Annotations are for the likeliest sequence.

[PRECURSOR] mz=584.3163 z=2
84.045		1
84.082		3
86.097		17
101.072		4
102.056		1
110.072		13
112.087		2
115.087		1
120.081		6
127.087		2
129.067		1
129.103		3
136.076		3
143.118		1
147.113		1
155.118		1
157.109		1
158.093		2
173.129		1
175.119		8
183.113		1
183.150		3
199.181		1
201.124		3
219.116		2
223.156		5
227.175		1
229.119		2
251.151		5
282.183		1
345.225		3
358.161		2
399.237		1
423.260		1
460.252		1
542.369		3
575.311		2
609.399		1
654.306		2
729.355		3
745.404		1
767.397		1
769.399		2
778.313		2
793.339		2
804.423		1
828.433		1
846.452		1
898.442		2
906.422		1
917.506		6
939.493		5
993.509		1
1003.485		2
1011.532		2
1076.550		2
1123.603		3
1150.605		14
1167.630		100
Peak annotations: 175.12 y1; 769.40 y7; 898.44 y8; 1011.53 y9; 399.24 b3; 745.40 b7; 846.45 b8; 993.51 b9; 157.11 y1-18; 158.09 y1-17; 828.43 b8-18; 575.31 prec-18^2; 1167.63 prec; 84.05 imm E-18; 86.10 imm L/I; 102.06 imm E; 112.09 imm R-17; 120.08 imm F
Peptide: RLEAAGFTFR
Probability correct: 0.99
PTMs: none | Chemical formula: C53H82N16O14 | Precursor error: -1.4 ppm | Intensity explained: 57% | Bonds covered: 6 of 9 | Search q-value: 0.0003 | Neutral mass: 1166.618 Da | Residues the ladder does not order: A4-F7

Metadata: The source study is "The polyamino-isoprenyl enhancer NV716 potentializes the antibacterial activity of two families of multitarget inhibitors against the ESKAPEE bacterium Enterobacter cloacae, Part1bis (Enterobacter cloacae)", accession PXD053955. The sample was taken from Enterobacter cloacae. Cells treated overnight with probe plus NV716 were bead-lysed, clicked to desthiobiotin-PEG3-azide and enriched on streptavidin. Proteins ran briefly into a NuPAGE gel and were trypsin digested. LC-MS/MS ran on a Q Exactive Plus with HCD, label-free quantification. Digestion of the proteins employed trypsin. Data acquired on Q Exactive Plus. Fragments with a clear isotope pattern were recalculated as singly charged ions.